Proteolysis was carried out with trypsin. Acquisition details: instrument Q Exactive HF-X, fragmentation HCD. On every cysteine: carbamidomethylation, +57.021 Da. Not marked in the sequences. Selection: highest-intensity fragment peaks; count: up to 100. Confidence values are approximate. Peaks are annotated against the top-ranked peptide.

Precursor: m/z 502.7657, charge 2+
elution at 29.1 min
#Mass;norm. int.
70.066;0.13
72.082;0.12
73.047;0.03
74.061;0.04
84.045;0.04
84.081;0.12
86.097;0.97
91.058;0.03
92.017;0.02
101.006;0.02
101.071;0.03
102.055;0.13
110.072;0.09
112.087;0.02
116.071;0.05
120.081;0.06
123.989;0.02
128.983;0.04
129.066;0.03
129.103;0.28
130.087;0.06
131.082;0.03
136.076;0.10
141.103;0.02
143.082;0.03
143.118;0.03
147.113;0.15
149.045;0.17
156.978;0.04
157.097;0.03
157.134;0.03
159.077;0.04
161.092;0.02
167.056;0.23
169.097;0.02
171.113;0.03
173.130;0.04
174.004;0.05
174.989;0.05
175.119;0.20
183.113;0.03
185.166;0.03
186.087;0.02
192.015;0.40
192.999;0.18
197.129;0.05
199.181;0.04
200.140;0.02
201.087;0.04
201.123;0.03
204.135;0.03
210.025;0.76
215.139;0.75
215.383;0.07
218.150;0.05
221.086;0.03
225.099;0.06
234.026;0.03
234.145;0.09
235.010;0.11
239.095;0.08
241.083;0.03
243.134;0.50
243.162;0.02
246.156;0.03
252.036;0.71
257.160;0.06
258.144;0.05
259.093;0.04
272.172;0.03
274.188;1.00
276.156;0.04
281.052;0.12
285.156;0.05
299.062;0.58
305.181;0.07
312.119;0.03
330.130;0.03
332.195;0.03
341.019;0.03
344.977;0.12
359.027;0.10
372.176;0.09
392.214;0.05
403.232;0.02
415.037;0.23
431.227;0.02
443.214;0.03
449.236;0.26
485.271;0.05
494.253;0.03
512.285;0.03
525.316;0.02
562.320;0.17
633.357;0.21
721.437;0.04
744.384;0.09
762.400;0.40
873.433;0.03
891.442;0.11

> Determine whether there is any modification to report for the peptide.
None to report.

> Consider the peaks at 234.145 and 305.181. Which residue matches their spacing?
Observed difference: 71.036. Matching residue: alanine (A). Residue mass: 71.037.

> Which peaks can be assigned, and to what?
84.045 = immonium E-H2O; 84.081 = immonium K-NH3; 86.097 = immonium L/I; 102.055 = immonium E; 129.103 = y1-H2O; 130.087 = y1-NH3; 147.113 = y1; 215.139 = a2; 234.145 = y2; 243.134 = b2; 258.144 = int LGS; 305.181 = y3; 312.119 = int EEA-H2O; 330.130 = int EEA; 372.176 = b3; 392.214 = y4; 431.227 = y5-H2O; 443.214 = b4; 449.236 = y5; 494.253 = p-NH3(2+); 562.320 = y6; 633.357 = y7; 744.384 = y8-H2O; 762.400 = y8; 873.433 = y9-H2O; 891.442 = y9

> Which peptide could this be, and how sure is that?
LEEALGSASK, probability 0.99

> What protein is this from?
Uncharacterized protein (Esi_0231_0015, D7FSC2), residues 623 to 632.

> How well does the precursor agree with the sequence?
Calculated m/z: 502.7666; error: -1.7 ppm.

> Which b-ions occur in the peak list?
b2, b3 and b4.